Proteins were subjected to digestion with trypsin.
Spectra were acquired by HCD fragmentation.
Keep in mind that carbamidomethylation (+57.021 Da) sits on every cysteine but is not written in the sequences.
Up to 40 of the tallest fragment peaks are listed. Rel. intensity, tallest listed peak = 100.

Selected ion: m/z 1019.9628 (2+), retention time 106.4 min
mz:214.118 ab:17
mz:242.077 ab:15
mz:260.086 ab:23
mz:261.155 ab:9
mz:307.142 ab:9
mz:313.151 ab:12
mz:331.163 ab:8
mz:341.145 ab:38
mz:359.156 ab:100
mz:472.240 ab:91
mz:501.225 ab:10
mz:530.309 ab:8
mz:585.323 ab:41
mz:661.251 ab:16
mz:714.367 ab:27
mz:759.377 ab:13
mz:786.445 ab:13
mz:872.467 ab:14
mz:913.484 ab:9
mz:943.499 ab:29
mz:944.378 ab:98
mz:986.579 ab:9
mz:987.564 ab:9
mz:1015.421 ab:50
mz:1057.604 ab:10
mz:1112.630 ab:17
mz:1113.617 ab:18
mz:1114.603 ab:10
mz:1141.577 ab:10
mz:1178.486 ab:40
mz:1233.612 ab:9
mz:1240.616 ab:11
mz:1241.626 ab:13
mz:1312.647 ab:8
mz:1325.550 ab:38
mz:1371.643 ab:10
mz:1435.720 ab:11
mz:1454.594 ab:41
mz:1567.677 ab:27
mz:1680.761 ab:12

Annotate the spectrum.
359.156 b3+, 944.378 y7+, 472.240 b4+, 1015.421 y8+, 585.323 b5+, 1454.594 y11+, 1178.486 y9+, 341.145 b3-H2O+, 1325.550 y10+, 714.367 b6+, 1567.677 y12+, 260.086 b2+, 661.251 y5+, 242.077 b2-H2O+, 1680.761 y13+, 501.225 y4+, 307.142 y2+, 331.163 a3+

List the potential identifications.
[Carbamyl]-DTVLLEFYAPWCGHCK
Match probability: 99%

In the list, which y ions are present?
y2, y4, y5, y7, y8, y9, y10, y11, y12 and y13.

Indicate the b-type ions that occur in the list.
b2, b3, b4, b5 and b6.

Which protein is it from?
Protein disulfide-isomerase A4 (PDIA4, P13667), residues 80 to 95.

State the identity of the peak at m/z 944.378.
m/z: 944.378 | Ion: y7+ | Description: the last 7 residues (PWCGHCK), charge 1+